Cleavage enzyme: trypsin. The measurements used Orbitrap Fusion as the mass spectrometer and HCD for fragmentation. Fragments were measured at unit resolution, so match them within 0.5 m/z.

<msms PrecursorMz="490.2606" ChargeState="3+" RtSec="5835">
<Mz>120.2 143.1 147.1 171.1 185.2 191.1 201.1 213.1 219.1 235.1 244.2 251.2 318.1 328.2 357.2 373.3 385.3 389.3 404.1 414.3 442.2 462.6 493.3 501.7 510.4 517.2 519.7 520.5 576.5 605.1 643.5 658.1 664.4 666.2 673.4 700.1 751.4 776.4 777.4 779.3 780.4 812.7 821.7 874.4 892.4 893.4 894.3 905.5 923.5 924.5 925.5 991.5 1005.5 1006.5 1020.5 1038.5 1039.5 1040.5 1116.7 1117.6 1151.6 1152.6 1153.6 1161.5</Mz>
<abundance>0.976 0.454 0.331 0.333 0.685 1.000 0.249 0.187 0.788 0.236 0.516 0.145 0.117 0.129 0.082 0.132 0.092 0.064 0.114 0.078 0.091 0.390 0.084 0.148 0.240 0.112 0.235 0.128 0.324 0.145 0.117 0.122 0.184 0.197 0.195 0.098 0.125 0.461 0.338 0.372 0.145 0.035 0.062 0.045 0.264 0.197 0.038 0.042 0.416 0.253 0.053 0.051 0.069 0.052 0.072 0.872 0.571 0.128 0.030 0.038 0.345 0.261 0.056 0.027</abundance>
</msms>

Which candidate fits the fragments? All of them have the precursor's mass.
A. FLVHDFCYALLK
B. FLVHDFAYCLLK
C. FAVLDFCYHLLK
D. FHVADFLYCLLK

The answer is C. Matched b and y fragment ions: 3 for A, 3 for B, 14 for C and 4 for D.

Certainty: firm
Fragment matches: [(120.2, "immonium F"), (147.1, "y1+"), (191.1, "a2+"), (201.1, "b2-H2O+"), (219.1, "b2+"), (318.1, "b3+"), (373.3, "y3+"), (414.3, "b4-NH3+"), (462.6, "y7++"), (493.3, "y4-NH3+"), (510.4, "y4+"), (519.7, "y8++"), (576.5, "y9++"), (673.4, "y5+"), (776.4, "y6+"), (923.5, "y7+"), (924.5, "y7+ 13C"), (1020.5, "y8-H2O+"), (1038.5, "y8+"), (1039.5, "y8+ 13C"), (1151.6, "y9+"), (1152.6, "y9+ 13C")]